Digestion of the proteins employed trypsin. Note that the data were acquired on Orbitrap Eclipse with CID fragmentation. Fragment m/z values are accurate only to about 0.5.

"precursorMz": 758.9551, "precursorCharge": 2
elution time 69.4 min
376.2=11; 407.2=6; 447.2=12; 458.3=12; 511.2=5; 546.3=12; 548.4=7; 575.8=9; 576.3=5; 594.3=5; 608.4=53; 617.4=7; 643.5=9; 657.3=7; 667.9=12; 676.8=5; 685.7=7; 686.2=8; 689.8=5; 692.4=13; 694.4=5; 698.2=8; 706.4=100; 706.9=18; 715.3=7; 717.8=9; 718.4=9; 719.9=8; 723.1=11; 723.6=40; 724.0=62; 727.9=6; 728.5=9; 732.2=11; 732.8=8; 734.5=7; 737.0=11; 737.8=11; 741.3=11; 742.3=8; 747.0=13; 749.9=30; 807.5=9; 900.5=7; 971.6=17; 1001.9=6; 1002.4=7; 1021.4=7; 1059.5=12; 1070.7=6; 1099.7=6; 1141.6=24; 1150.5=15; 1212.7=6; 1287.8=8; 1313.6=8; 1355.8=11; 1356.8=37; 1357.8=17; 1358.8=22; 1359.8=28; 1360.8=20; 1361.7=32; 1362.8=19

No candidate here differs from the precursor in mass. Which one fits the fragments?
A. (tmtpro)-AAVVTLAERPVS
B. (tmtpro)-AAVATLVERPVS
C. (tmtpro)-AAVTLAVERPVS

Answer: B
Count of matched b and y ions: 12 for A, 15 for B and 12 for C.

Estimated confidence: confident
Fragment annotation: b1 376.2, b2 447.2, y4 458.3, b3 546.3, b9++ 608.4, b4 617.4, y6 686.2, b11++ 706.4, b5 718.4, precursor-H2O++ 749.9, y8 900.5, y9 971.6, b8 1059.5, y10 1070.7, y11 1141.6